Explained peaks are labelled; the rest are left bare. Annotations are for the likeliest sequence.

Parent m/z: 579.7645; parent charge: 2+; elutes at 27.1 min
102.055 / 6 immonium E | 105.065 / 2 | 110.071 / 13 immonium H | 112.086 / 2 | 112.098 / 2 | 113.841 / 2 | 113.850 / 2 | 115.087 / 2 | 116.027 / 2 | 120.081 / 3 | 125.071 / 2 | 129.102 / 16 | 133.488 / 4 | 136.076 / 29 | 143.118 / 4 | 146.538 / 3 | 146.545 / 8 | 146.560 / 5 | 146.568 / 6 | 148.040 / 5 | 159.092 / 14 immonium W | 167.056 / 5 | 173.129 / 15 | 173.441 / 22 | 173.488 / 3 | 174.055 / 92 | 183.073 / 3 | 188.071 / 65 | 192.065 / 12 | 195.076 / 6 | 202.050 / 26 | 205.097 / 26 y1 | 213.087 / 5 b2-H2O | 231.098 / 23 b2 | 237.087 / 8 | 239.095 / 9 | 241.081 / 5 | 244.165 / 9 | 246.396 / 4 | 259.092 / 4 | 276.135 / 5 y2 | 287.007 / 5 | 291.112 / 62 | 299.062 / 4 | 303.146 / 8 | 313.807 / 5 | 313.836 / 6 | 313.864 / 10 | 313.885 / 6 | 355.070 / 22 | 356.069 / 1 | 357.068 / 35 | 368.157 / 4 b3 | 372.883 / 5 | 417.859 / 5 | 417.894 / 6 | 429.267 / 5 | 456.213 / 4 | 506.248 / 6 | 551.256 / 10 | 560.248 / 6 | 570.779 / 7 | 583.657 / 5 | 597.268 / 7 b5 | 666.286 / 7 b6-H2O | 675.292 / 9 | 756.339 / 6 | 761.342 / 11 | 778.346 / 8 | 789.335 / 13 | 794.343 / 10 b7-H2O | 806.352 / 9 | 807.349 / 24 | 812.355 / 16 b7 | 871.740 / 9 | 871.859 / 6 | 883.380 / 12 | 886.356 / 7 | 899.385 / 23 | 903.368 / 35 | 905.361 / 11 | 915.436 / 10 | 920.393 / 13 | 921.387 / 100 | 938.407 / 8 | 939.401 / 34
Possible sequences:
1. TEHTQSQAAW | 0.90
PTMs: none
Chemical formula: C49H71N15O18
Share of listed intensity explained: 13%
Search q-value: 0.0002
Protein match: Neurexophilin-4 (NXPH4, O95158)
Residues: 259-268
Taxon: Homo sapiens
Order not fixed by the main ion series: T1-E2, T4-Q5, S6-Q7

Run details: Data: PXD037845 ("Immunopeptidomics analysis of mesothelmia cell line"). Source species: Homo sapiens. A protease was not used on the sample before the peptides were measured. Instrument = Orbitrap Fusion.